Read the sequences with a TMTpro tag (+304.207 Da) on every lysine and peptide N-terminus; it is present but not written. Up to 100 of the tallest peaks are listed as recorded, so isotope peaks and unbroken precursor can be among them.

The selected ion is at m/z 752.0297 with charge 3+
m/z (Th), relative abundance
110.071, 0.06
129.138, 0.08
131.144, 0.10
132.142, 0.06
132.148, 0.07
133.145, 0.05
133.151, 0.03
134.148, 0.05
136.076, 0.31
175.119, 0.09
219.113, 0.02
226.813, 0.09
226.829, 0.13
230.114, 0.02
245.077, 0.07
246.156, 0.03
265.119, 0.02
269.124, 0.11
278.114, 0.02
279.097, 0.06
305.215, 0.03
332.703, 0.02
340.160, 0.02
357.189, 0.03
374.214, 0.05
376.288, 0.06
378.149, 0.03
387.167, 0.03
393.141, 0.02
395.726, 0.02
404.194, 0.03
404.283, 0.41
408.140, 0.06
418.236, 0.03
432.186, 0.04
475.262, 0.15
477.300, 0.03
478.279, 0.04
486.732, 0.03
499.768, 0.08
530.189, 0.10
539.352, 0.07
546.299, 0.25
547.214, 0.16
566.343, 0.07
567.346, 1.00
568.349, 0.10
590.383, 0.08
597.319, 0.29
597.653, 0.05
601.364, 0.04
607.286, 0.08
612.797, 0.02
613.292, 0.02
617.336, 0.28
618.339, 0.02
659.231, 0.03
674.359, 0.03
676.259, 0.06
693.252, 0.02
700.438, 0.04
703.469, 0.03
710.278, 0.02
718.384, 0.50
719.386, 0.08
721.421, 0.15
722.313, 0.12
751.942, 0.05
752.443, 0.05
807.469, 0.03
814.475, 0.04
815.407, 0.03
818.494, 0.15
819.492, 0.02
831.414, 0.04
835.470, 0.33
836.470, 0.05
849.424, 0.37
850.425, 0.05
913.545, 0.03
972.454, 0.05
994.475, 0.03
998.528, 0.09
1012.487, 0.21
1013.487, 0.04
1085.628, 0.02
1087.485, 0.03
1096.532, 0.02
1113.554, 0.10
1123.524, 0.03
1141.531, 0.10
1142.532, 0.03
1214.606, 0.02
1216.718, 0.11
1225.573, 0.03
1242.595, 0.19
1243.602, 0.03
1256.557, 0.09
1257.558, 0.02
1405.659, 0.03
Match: VYPGNYDEYMTAATQAR
Probability correct: 99%
Modifications: only the fixed ones; Elemental formula: C93[13C]7H149N23[15N]2O32S; Mass error: -1.1 ppm; Intensity explained: 74%; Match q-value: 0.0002
Fragment ions: 567.35 = b2+, 718.38 = y7+, 404.28 = b1+, 849.42 = y8+, 835.47 = b5+, 136.08 = imm Y, 617.34 = y6+, 546.30 = y5+, 1012.49 = y9+, 1242.60 = b8+, 547.21 = int(PGNYD), 721.42 = b4+, 475.26 = y4+, 269.12 = int(PGN), 568.35 = b2+ iso1, 1113.55 = b7+, 131.14 = tag reporter, 1141.53 = y10+, 1256.56 = y11+, 175.12 = y1+, 998.53 = b6+, 719.39 = y7+ iso1, 129.14 = tag reporter, 132.15 = tag reporter, 245.08 = int(DE), 539.35 = a2+, 279.10 = int(YD), 132.14 = tag reporter, 376.29 = a1+, 408.14 = int(YDE), 676.26 = int(PGNYDE), 850.43 = y8+ iso1, 836.47 = b5+ iso1, 374.21 = y3+, 134.15 = tag reporter, 133.15 = tag reporter, 831.41 = y8-H2O+, 1013.49 = y9+ iso1, 432.19 = int(YPGN), 807.47 = a5+, 1123.52 = y10-H2O+, 133.15 = tag reporter, 246.16 = y2+, 1243.60 = b8+ iso1, 305.22 = intact tag, 1225.57 = b8-NH3+, 1405.66 = b9+, 357.19 = y3-NH3+, 1142.53 = y10+ iso1, 994.48 = y9-H2O+, 1257.56 = y11+ iso1, 1214.61 = a8+, 618.34 = y6+ iso1, 278.11 = int(NY), 393.14 = int(NYD), 230.11 = int(TQ), 1096.53 = b7-NH3+

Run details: For digestion, trypsin was used. Instrument: Orbitrap Fusion Lumos.